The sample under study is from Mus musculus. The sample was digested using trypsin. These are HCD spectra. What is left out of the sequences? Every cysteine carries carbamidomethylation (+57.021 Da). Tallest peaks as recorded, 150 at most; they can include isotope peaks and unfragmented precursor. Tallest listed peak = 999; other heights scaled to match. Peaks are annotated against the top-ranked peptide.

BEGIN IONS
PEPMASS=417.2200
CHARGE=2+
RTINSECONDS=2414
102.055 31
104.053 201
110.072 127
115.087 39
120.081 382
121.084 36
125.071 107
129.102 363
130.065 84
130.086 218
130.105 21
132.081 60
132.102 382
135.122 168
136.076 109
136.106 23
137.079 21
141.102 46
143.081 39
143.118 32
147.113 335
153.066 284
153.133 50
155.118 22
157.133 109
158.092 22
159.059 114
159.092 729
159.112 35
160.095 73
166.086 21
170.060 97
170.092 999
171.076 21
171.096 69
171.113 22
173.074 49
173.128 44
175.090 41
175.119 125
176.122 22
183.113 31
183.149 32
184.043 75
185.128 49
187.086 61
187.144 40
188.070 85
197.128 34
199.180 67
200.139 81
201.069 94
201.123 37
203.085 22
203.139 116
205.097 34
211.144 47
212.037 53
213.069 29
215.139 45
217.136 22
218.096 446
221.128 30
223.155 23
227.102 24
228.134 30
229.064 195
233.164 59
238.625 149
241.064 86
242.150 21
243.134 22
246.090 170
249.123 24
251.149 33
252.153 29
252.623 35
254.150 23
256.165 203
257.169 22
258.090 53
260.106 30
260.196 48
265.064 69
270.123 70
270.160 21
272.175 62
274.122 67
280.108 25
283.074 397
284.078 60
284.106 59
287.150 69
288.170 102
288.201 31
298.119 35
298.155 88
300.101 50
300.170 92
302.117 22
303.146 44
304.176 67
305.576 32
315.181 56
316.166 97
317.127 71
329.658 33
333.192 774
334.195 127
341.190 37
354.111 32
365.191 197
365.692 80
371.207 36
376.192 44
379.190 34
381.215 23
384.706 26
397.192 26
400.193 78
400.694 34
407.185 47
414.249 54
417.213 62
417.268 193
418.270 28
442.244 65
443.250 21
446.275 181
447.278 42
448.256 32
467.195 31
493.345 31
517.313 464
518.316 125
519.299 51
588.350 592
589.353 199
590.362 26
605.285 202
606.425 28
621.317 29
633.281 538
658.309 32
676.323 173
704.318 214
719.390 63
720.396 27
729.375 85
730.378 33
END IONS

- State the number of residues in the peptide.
  Length: 7 residues.

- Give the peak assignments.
  - 147.113: y(1)
- 333.192: y(2)
- 446.275: y(3)
- 517.313: y(4)
- 588.350: y(5)
- 719.390: y(6)
- 246.090: b(2)
- 317.127: b(3)
- 129.102: y(1)-18
- 130.086: y(1)-17
- 315.181: y(2)-18
- 316.166: y(2)-17
- 229.064: b(2)-17
- 300.101: b(3)-17
- 218.096: a(2)
- 256.165: internal-AAL
- 274.122: internal-MAA
- 371.207: internal-ALW
- 442.244: internal-AALW
- 104.053: imm M
- 159.092: imm W
- 130.105: y(1)-18+i
- 160.095: imm W+i
- 257.169: internal-AAL+i
- 334.195: y(2)+i
- 443.250: internal-AALW+i
- 447.278: y(3)+i
- 518.316: y(4)+i
- 589.353: y(5)+i
- 720.396: y(6)+i

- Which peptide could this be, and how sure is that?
  NMAALWK
Probability: 0.99
Lower-ranked matches: none found

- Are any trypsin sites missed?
  No site was missed.